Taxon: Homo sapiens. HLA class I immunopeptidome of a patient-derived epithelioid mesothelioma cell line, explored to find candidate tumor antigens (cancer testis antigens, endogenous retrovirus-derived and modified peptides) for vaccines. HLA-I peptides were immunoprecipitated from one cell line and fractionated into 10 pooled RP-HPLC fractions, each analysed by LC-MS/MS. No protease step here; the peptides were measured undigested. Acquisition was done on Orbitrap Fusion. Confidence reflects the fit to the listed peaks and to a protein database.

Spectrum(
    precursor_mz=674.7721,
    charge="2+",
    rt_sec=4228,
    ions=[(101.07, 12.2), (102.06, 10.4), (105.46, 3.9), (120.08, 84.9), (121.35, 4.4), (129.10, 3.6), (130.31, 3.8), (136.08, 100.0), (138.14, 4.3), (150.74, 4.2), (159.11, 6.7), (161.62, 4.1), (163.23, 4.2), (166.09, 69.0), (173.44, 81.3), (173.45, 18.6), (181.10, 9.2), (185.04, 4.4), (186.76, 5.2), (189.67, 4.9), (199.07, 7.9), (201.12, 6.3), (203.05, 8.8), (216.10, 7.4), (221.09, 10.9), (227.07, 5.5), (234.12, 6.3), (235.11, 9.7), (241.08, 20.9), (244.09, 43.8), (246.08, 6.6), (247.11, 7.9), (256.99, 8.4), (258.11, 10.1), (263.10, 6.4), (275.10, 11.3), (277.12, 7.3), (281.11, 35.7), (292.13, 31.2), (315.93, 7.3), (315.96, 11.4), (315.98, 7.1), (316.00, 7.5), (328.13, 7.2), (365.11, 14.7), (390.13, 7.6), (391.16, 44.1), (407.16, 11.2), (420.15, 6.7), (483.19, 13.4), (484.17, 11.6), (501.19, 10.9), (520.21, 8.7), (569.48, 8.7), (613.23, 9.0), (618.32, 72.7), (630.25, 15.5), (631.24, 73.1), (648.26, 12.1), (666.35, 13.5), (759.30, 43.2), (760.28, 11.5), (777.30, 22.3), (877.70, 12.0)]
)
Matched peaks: y1 = 166.09, y2 = 281.11, b2 = 258.11, b4 = 501.19, b5 = 648.26, b6 = 777.30, y2-18 = 263.10, y3-18 = 391.16, b2-17 = 241.08, b4-18 = 483.19, b4-17 = 484.17, b5-18 = 630.25, b5-17 = 631.24, b6-18 = 759.30, b6-17 = 760.28, a1 = 101.07, internal-EN-28 = 216.10, internal-EN = 244.09, internal-FE = 277.12, internal-YQ = 292.13, internal-YQD = 407.16, internal-EENF = 520.21, E immonium = 102.06, F immonium = 120.08, Y immonium = 136.08
Ranking:
1) QEENFEYQDF (prob. 0.99)
Molecular formula: C60H77N13O23; Monoisotopic mass: 1347.5255 Da; Explained intensity: 62%; Bonds covered: 6 of 9; Protein match: Kinesin-like protein KIF14 (KIF14, Q15058); Species: Homo sapiens; Measured neutral mass: 1347.530 Da